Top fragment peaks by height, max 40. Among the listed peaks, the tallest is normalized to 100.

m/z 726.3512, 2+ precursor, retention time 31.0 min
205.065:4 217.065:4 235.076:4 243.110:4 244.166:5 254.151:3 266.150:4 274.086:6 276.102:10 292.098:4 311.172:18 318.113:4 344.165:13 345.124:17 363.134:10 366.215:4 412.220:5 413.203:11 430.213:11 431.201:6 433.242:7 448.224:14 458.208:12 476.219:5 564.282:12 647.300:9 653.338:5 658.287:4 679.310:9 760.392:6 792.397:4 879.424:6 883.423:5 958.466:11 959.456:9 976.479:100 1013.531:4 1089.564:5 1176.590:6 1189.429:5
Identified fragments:
- y4, 433.242
- y5 +M, 564.282
- y6 +D, 679.310
- y7 +I, 792.397
- y8 +S, 879.424
- y9 +P, 976.479
- y10 +L, 1089.564
- y11 +S, 1176.590
- b3 +AGM(+15.99), 276.102
- b4 +S, 363.134
- b5 +L, 476.219
- y9-H2O, 958.466
- y9-NH3, 959.456
- b4-H2O, 345.124
- b5-CH4SO, 412.220
- b5-H2O, 458.208
- a5, 448.224
- int(GM(+15.99)), 205.065
- int(M(+15.99)S-H2O), 217.065
- int(M(+15.99)S), 235.076
- int(GM(+15.99)S-H2O), 274.086
- int(GM(+15.99)S), 292.098
- int(PSID), 413.203
- int(PSIDMN), 658.287
Interpretation: AGM(+15.99)SLPSIDMNTAK
Conf.: 0.99
PTMs: oxidation on M3 | Calculated mass: 1450.6796 Da | Error: +5.7 ppm | Share of listed intensity explained: 72% | Precursor neutral mass: 1450.688 Da | Order not shown by the fragments: A1-M3, N11-K14

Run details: Sampled organism(s): Galleria mellonella. The sample: material: saliva; time: larva; medium: beeswax. Proteins were cut into peptides with trypsin. Source instrument: Q Exactive HF.